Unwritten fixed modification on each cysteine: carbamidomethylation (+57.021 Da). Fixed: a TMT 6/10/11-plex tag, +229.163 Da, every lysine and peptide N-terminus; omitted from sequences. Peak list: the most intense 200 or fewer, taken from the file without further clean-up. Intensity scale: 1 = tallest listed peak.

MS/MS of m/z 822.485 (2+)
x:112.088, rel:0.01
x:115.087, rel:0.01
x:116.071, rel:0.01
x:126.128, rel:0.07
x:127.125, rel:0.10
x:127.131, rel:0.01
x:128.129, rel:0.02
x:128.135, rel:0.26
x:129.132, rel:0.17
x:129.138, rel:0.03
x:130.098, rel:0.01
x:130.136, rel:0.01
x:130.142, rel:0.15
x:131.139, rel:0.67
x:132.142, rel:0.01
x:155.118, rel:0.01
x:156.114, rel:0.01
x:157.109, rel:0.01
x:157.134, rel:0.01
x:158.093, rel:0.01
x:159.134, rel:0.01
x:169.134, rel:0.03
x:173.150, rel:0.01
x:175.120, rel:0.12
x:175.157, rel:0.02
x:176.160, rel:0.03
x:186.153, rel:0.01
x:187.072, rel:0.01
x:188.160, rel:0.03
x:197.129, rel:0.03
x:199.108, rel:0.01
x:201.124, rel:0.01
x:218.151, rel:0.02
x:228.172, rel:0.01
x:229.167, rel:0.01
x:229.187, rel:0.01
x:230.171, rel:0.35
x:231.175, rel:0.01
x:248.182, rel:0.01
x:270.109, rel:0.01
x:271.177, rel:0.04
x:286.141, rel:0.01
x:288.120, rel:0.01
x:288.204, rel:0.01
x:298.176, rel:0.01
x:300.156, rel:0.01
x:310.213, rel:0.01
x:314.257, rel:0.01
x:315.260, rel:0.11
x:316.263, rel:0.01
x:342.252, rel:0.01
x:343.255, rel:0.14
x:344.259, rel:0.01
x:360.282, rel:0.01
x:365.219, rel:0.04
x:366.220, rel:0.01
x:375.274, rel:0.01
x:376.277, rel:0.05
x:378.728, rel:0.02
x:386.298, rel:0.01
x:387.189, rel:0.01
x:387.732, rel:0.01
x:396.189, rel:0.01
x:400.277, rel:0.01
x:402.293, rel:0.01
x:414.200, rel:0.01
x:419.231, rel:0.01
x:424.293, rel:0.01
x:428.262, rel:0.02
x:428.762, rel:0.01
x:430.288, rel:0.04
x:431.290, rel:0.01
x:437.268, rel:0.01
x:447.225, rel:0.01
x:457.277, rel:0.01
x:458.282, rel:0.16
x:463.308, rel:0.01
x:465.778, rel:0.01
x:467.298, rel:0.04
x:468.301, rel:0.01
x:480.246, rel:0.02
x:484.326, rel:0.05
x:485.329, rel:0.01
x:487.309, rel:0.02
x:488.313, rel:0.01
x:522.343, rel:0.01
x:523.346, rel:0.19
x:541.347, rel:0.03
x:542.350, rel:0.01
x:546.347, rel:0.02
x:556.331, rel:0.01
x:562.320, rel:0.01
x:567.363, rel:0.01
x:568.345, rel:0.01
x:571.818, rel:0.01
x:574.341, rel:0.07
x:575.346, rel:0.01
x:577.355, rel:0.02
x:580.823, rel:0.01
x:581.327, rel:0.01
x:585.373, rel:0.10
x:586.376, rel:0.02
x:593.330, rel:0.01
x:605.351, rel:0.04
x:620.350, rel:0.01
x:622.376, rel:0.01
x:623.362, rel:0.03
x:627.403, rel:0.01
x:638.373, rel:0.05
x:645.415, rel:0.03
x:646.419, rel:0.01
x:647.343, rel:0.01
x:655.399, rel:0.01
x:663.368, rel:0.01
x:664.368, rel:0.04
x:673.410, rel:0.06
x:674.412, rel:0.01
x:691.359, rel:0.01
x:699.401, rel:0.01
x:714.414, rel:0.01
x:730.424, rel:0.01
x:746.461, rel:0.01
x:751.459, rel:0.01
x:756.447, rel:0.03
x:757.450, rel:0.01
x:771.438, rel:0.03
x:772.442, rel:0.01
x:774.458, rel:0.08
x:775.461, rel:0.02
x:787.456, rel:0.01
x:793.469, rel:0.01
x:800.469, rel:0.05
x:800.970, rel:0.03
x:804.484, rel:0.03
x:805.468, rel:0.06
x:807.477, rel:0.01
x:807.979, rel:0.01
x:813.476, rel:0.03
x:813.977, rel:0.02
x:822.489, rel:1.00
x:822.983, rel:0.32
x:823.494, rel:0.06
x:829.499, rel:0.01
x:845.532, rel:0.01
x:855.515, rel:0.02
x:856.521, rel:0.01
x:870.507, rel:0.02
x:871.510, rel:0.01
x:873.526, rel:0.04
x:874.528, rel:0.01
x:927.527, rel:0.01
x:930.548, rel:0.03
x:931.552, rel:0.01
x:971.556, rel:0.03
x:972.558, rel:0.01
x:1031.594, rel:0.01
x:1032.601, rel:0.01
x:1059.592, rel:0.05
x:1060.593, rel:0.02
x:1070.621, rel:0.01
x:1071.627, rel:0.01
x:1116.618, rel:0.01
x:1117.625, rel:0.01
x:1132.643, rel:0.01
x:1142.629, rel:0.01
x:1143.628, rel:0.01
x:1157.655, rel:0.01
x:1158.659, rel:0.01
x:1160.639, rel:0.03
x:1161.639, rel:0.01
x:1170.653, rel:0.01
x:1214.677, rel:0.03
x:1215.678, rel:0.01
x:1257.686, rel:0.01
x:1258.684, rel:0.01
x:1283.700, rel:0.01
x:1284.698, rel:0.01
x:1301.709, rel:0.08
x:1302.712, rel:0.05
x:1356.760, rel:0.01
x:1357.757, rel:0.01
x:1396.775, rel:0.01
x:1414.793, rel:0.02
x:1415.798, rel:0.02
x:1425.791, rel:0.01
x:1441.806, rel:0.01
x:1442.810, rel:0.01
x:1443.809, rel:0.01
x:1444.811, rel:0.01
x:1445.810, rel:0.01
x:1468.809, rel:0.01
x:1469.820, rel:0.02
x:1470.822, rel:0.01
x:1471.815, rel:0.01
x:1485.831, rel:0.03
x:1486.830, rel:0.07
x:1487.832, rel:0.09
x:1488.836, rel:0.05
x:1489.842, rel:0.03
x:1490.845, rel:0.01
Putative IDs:
1. LSGSVTVGETPVIR - 90%
Monoisotopic mass: 1642.9457 Da
Backbone bonds with an ion: 13 of 13
Neutral mass: 1642.955 Da
Order taken from the database: none
Fragment assignments:
112.088: Imm-R-17
126.128: reporter
127.125: reporter
127.131: reporter
128.129: reporter
128.135: reporter
129.132: reporter
129.138: reporter
130.136: reporter
130.142: reporter
131.139: reporter
132.142: reporter isotope
157.109: y1-18
158.093: y1-17
169.134: PV-28 internal
175.120: y1
187.072: GE internal
197.129: PV internal
199.108: TP internal
201.124: VT internal
230.171: whole tag
231.175: whole tag isotope
270.109: GET-18 internal
271.177: y2-17
286.141: VGE internal
288.120: GET internal
288.204: y2
298.176: TPV internal
310.213: PVI internal
315.260: a1
316.263: a1 isotope
343.255: b1
344.259: b1 isotope
387.189: TVGE internal
402.293: a2
430.288: b2
431.290: b2 isotope
467.298: y4-17
468.301: y4-17 isotope
484.326: y4
485.329: y4 isotope
487.309: b3
488.313: b3 isotope
546.347: a4
556.331: b4-18
567.363: y5-18
568.345: y5-17
574.341: b4
575.346: b4 isotope
585.373: y5
586.376: y5 isotope
645.415: a5
646.419: a5 isotope
655.399: b5-18
673.410: b5
674.412: b5 isotope
714.414: y6
746.461: a6
756.447: b6-18
757.450: b6-18 isotope
771.438: y7
772.442: y7 isotope
774.458: b6
775.461: b6 isotope
813.476: prec-18^2
813.977: prec-18^2 isotope
845.532: a7
855.515: b7-18
856.521: b7-18 isotope
870.507: y8
871.510: y8 isotope
873.526: b7
874.528: b7 isotope
930.548: b8
931.552: b8 isotope
971.556: y9
972.558: y9 isotope
1031.594: a9
1032.601: a9 isotope
1059.592: b9
1060.593: b9 isotope
1070.621: y10
1071.627: y10 isotope
1132.643: a10
1142.629: b10-18
1143.628: b10-18 isotope
1157.655: y11
1158.659: y11 isotope
1160.639: b10
1161.639: b10 isotope
1214.677: y12
1215.678: y12 isotope
1257.686: b11
1258.684: b11 isotope
1283.700: y13-18
1284.698: y13-18 isotope
1301.709: y13
1302.712: y13 isotope
1356.760: b12
1357.757: b12 isotope

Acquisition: Digestion: trypsin.